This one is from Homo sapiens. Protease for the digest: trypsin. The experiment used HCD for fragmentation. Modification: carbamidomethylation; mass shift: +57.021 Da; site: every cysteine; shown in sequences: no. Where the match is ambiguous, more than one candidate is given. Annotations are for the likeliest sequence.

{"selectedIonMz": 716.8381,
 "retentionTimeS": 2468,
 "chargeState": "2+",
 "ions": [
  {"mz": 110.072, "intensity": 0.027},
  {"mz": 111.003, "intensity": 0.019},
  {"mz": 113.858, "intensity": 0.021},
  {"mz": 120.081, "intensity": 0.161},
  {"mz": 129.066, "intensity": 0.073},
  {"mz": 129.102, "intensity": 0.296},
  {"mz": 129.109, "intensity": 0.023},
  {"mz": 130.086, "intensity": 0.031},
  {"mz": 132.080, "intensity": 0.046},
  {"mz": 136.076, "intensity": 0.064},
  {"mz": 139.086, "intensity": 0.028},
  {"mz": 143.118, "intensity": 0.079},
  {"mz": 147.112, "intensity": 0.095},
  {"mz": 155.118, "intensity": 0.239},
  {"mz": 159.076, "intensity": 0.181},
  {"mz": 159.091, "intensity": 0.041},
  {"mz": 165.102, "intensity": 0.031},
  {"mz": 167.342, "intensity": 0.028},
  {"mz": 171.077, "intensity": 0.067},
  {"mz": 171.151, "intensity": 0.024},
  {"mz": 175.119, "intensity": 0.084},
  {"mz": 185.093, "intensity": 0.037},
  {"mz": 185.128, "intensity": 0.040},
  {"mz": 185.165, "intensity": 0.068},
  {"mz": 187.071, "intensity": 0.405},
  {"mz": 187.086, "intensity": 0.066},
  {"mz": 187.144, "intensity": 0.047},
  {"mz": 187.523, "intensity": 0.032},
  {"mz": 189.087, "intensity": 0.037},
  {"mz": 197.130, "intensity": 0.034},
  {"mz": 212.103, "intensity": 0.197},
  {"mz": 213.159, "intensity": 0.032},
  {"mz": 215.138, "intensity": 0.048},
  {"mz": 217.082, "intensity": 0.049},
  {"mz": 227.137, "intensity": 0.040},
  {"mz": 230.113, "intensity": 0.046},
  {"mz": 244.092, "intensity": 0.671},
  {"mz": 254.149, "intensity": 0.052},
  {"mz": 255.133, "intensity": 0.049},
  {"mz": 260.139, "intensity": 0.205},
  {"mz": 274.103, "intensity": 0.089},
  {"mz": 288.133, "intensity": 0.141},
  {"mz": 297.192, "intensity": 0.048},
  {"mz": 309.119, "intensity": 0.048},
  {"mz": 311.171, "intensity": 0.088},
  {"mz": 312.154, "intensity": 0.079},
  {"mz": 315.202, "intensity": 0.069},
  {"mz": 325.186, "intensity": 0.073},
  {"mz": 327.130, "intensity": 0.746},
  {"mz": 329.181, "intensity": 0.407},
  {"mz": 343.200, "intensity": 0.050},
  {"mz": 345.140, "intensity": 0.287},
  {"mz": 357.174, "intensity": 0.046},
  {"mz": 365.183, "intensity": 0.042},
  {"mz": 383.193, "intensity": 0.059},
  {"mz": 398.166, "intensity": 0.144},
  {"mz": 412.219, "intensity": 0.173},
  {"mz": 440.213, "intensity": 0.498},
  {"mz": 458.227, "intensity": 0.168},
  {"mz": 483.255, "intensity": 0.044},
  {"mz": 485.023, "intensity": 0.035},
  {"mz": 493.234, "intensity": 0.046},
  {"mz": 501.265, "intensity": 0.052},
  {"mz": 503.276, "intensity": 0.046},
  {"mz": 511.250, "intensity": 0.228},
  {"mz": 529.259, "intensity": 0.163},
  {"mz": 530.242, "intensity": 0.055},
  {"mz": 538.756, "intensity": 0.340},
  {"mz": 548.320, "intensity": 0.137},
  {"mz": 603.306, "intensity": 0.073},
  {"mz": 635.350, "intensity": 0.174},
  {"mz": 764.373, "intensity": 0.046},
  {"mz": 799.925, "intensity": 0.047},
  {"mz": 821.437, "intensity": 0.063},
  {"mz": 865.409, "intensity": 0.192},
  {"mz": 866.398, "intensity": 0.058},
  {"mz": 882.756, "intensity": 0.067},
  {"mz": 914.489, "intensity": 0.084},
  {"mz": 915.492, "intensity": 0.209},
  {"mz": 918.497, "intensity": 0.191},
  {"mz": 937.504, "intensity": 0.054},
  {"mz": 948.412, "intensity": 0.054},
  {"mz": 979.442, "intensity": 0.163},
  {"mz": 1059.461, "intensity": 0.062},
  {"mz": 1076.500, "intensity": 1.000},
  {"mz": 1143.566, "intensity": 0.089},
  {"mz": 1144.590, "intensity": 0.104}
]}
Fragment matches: 120.081 -> immonium F | 129.102 -> y1-H2O+ | 130.086 -> y1-NH3+ | 147.112 -> y1+ | 159.076 -> a2+ | 187.071 -> b2+ | 244.092 -> b3+ | 325.186 -> internal LPN | 329.181 -> a4+ | 357.174 -> b4+ | 530.242 -> y9-NH3++ | 538.756 -> y9++ | 603.306 -> y5+ | 865.409 -> y7+ | 979.442 -> y8+ | 1059.461 -> y9-NH3+ | 1076.500 -> y9+
Possible sequences:
* GEGLPNFDN[Deamidated]NNIK (0.40)
* GEGLPNFDNN[Deamidated]NIK (0.40)
* GEGLPNFDNNN[Deamidated]IK (0.20)
Source protein: DnaJ homolog subfamily B member 11 (DNAJB11, Q9UBS4) | Location: 303-315